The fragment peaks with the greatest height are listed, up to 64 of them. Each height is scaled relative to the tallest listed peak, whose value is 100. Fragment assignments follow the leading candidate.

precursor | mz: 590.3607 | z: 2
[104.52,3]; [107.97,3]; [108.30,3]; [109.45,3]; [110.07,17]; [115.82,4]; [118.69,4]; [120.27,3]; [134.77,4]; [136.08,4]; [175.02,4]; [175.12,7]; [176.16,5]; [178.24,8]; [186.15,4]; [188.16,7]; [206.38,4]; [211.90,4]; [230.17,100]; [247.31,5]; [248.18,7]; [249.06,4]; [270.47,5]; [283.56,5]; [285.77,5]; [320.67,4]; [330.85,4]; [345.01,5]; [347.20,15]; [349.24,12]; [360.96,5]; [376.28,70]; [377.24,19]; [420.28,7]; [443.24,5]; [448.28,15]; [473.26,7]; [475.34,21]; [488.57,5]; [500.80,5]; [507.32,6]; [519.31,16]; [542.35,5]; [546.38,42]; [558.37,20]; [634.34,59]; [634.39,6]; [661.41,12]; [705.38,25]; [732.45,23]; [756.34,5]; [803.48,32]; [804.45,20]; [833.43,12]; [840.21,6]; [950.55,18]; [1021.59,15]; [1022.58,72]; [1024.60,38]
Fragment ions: 376.28 (y1) | 475.34 (y2) | 546.38 (y3) | 661.41 (y4) | 732.45 (y5) | 803.48 (y6) | 377.24 (b1) | 448.28 (b2) | 519.31 (b3) | 634.34 (b4) | 705.38 (b5) | 804.45 (b6) | 349.24 (a1) | 420.28 (a2) | 230.17 (whole tag)
Matches:
#1 [+229.1629]-FAADAVK[+229.1629] (99%)
PTMs: a TMT 6/10/11-plex tag on the N-terminus and a TMT 6/10/11-plex tag on K7 | Formula: C49[13C]8H92N10[15N]2O14 | Monoisotopic mass: 1178.7065 Da | Mass error: +0.3 ppm | Matched intensity: 55% | Source protein: Transaldolase (TALDO1, A0ABI7W701) | Protein positions: 342-348 | Species: Felis catus | Measured neutral mass: 1178.707 Da | Order not fixed by the main ion series: none

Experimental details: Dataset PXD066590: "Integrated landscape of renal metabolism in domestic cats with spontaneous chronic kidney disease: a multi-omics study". In terms of species, the sample is from Felis catus. Sample conditions: material: kidney medulla. Proteolytic enzyme: trypsin. Run on Orbitrap Fusion Lumos.